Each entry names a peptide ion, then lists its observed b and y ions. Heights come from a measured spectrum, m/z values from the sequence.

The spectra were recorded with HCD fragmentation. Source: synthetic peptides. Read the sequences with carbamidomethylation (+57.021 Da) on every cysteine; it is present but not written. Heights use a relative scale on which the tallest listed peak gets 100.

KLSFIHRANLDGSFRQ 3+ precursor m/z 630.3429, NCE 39
[147.076,96.3] <y1>
[242.186,22.9] <b2>
[303.178,12.5] <y2>
[329.218,5.6] <b3>
[450.246,11.0] <y3>
[534.309,44.4] <b9++>
[537.278,5.7] <y4>
[582.299,12.0] <y10++>
[594.299,100.0] <y5>
[650.829,34.1] <y11++>
[707.371,28.5] <y12++>
[709.326,18.0] <y6>
[780.905,15.4] <y13++>
[822.410,7.0] <y7>
[824.421,81.1] <y14++>
[871.976,7.1] <b15++>
[880.963,38.4] <y15++>
[936.453,9.4] <y8>
[1007.490,20.1] <y9>

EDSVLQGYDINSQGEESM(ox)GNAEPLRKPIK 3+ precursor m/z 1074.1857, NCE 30
[147.113,16.7] <y1>
[245.077,35.7] <b2>
[332.109,77.1] <b3>
[357.250,44.3] <y3>
[426.295,14.5] <y7++>
[431.177,45.6] <b4>
[485.345,23.3] <y4>
[544.261,27.5] <b5>
[641.446,17.4] <y5>
[851.583,96.2] <y7>
[886.454,26.8] <y16++>
[980.625,25.0] <y8>
[993.999,32.2] <y18++>
[1051.021,49.7] <y19++>
[1107.563,35.0] <y20++>
[1165.076,13.4] <y21++>
[1222.727,15.6] <y11>
[1275.119,100.0] <y23++>
[1395.690,20.7] <y25++>

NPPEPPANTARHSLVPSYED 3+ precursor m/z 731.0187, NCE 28
[134.045,8.8] <y1>
[212.103,24.4] <b2>
[263.087,10.8] <y2>
[309.156,4.8] <b3>
[426.151,9.0] <y3>
[438.198,11.3] <b4>
[513.183,2.4] <y4>
[610.235,100.0] <y5>
[709.304,5.9] <y6>
[741.876,12.1] <b14++>
[791.410,24.9] <b15++>
[828.902,2.1] <y15++>
[877.429,85.9] <y16++>
[883.453,2.9] <b17++>
[941.950,1.9] <y17++>
[990.477,25.6] <y18++>
[1039.003,1.4] <y19++>
[1656.798,1.6] <y15>
[1753.850,1.5] <y16>

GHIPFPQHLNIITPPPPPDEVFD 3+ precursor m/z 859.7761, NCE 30
[195.088,73.6] <b2>
[281.113,100.0] <y2>
[308.172,95.6] <b3>
[571.299,13.9] <b10++>
[627.841,40.6] <b11++>
[684.383,13.2] <b12++>
[734.907,66.3] <b13++>
[777.404,3.0] <b7>
[783.433,26.1] <b14++>
[818.357,28.6] <y7>
[831.959,58.6] <b15++>
[880.486,63.7] <b16++>
[915.409,41.8] <y8>
[929.012,24.0] <b17++>
[1012.462,16.6] <y9>
[1099.573,33.3] <b20++>
[1109.515,40.4] <y10>
[1149.108,13.5] <b21++>
[1367.758,11.2] <b12>
[1468.806,32.6] <b13>

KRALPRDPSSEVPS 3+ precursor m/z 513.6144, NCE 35
[106.050,0.3] <y1>
[203.103,62.5] <y2>
[285.203,0.8] <b2>
[302.171,0.7] <y3>
[356.240,0.2] <b3>
[361.743,0.3] <b6++>
[419.256,11.0] <b7++>
[467.783,0.2] <b8++>
[469.325,0.4] <b4>
[511.299,0.8] <b9++>
[554.815,2.6] <b10++>
[619.336,100.0] <b11++>
[668.870,37.9] <b12++>
[722.478,0.1] <b6>
[837.505,0.5] <b7>
[1237.665,0.1] <b11>

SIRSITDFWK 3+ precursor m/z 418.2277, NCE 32
[147.113,52.1] <y1>
[179.116,4.2] <b3++>
[201.123,19.7] <b2>
[222.632,7.7] <b4++>
[240.634,4.9] <y3++>
[329.698,9.3] <b6++>
[333.192,100.0] <y2>
[348.671,2.4] <y5++>
[357.224,49.2] <b3>
[444.257,93.1] <b4>
[480.261,70.0] <y3>
[526.780,29.9] <y8++>
[557.341,67.3] <b5>
[583.322,8.5] <y9++>
[595.287,73.5] <y4>
[658.388,4.2] <b6>
[696.335,53.0] <y5>
[773.415,15.4] <b7>

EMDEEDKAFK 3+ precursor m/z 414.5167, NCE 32
[147.113,100.0] <y1>
[183.113,3.4] <y3++>
[247.160,9.7] <y4++>
[261.090,1.4] <b2>
[294.181,58.6] <y2>
[304.674,20.2] <y5++>
[365.218,66.0] <y3>
[369.195,8.6] <y6++>
[376.117,2.7] <b3>
[433.716,18.2] <y7++>
[491.230,77.0] <y8++>
[493.313,33.2] <y4>
[556.750,6.0] <y9++>
[608.340,37.7] <y5>
[737.383,58.4] <y6>
[866.425,7.7] <y7>
[981.452,7.8] <y8>

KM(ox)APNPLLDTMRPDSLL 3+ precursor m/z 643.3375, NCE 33
[132.102,30.9] <y1>
[245.186,8.7] <y2>
[276.138,3.2] <b2>
[279.639,6.9] <b5++>
[328.165,14.8] <b6++>
[347.175,4.7] <b3>
[384.707,2.8] <b7++>
[444.228,0.9] <b4>
[544.298,5.2] <y5>
[558.270,100.0] <b5>
[692.857,3.8] <b12++>
[700.399,4.9] <y6>
[768.407,10.8] <b7>
[798.897,3.6] <b14++>
[831.439,6.4] <y7>
[842.413,9.5] <b15++>
[898.955,3.8] <b16++>
[900.455,0.8] <y16++>
[932.487,8.0] <y8>
[996.518,1.1] <b9>
[1047.514,17.0] <y9>
[1160.598,16.8] <y10>

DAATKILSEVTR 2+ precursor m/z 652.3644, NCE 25
[175.119,9.6] <y1>
[187.071,17.4] <b2>
[258.108,27.8] <b3>
[276.167,5.6] <y2>
[359.156,47.6] <b4>
[375.235,12.3] <y3>
[473.290,19.7] <y8++>
[487.251,15.7] <b5>
[504.278,10.0] <y4>
[523.814,41.4] <y9++>
[559.332,41.2] <y10++>
[591.310,53.3] <y5>
[594.851,68.9] <y11++>
[600.335,46.7] <b6>
[704.394,95.6] <y6>
[713.419,22.0] <b7>
[800.451,5.2] <b8>
[817.478,100.0] <y7>
[929.494,4.6] <b9>
[945.573,34.8] <y8>
[1028.562,3.2] <b10>
[1046.620,17.9] <y9>
[1117.658,4.1] <y10>
[1129.610,1.4] <b11>

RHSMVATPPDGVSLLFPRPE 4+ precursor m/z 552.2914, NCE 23
[245.113,3.0] <y2>
[249.637,6.3] <y4++>
[256.624,1.2] <b4++>
[294.167,1.1] <b2>
[306.158,6.5] <b5++>
[323.171,9.9] <y5++>
[341.676,9.6] <b6++>
[379.713,1.9] <y6++>
[381.199,0.8] <b3>
[383.854,3.2] <b11+++>
[392.200,15.3] <b7++>
[401.214,2.1] <y3>
[416.877,2.0] <b12+++>
[436.255,1.2] <y7++>
[440.727,1.2] <b8++>
[445.887,6.4] <b13+++>
[479.771,0.6] <y8++>
[483.582,0.7] <b14+++>
[489.253,0.9] <b9++>
[498.267,100.0] <y4>
[512.240,5.9] <b4>
[521.277,1.3] <b15+++>
[546.766,5.1] <b10++>
[575.277,26.5] <b11++>
[611.308,9.6] <b5>
[615.330,0.4] <y11++>
[624.811,17.8] <b12++>
[645.336,88.4] <y5>
[663.856,1.9] <y12++>
[668.327,28.5] <b13++>
[682.345,12.1] <b6>
[712.383,19.8] <y13++>
[724.869,16.5] <b14++>
[758.420,44.7] <y6>
[762.906,2.6] <y14++>
[781.411,15.4] <b15++>
[783.393,32.6] <b7>
[798.425,0.4] <y15++>
[854.946,0.9] <b16++>
[871.504,6.6] <y7>
[958.536,11.6] <y8>
[1092.526,0.7] <b10>
[1149.547,1.5] <b11>
[1248.615,0.4] <b12>
[1326.705,0.5] <y12>